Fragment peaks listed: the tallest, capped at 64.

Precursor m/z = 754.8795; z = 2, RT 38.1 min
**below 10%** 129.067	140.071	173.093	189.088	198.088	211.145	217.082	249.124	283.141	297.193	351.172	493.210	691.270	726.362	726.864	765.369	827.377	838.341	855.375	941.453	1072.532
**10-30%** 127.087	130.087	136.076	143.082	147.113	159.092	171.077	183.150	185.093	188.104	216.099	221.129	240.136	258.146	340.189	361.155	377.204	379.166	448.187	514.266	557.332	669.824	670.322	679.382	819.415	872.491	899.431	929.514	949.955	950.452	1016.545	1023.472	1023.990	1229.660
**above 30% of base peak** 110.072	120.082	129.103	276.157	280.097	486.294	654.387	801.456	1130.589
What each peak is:
  147.113 y1 +K
  276.157 y2 +E
  486.294 y4 +PI
  557.332 y5 +A
  654.387 y6 +P
  801.456 y7 +F
  872.491 y8 +A
  929.514 y9 +G
  1016.545 y10 +S
  1130.589 y11 +N
  1229.660 y12 +V
  679.382 y13 2+ +K
  280.097 b2 +C[+47.9847]K
  379.166 b3 +V
  493.210 b4 +N
  855.375 b8
  129.103 y1-H2O
  130.087 y1-NH3
  258.146 y2-H2O
  361.155 b3-H2O
  691.270 b7-NH3
  838.341 b8-NH3
  351.172 a3
  827.377 a8
  129.067 GA internal
  183.150 PI-CO internal
  198.088 SGA-H2O internal
  211.145 PI internal
  216.099 SGA internal
  340.189 PIE internal
  120.082 Imm-F
Plausible peptides:
#1 C[+47.9847]KVNSGAFPAPIEK | 90%
Calculated monoisotopic mass: 1507.7341 Da; Matched intensity: 67%; Bond coverage: 12 of 13; Neutral mass: 1507.744 Da

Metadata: The sample was taken from Homo sapiens. Cleaved with trypsin. Acquisition: HCD on Q Exactive.